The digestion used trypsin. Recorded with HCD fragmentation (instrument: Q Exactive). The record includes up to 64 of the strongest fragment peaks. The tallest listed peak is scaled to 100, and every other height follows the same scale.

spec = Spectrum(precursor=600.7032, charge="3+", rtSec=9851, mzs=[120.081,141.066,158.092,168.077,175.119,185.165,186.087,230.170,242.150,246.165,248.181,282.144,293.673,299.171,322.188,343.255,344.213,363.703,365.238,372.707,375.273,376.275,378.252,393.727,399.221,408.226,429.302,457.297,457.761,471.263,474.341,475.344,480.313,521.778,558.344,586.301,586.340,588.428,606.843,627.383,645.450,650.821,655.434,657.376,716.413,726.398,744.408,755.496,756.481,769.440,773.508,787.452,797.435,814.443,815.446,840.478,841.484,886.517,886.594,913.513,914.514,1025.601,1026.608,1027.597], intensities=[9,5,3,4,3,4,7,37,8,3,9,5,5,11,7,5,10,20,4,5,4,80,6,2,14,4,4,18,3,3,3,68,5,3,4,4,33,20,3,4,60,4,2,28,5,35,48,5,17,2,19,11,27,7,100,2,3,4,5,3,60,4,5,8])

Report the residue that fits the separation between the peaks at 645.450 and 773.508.
The spacing comes out at 128.058. That corresponds to glutamine (Q), residue mass 128.059.

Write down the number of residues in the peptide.
Peptide length = 13 residues.

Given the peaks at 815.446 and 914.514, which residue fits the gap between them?
Between the peaks lies a gap of 99.068, matching valine (V), for which the residue mass is 99.068.

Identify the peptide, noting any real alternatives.
[TMT6plex]-NLEASAVIQGLVK[TMT6plex] 0.99

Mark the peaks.
int. QG-28 at 158.092, int. QG at 186.087, intact tag at 230.170, int. IQ at 242.150, int. IQG at 299.171, b1 at 344.213, y1 at 376.275, a2 at 429.302, b2 at 457.297, y2 at 475.344, a3 at 558.344, b3 at 586.340, y3 at 588.428, y4 at 645.450, b4 at 657.376, a5 at 716.413, b5-18 at 726.398, b5 at 744.408, y5-17 at 756.481, y5 at 773.508, a6 at 787.452, b6-18 at 797.435, b6 at 815.446, a7 at 886.517, y6 at 886.594, b7 at 914.514, b8 at 1027.597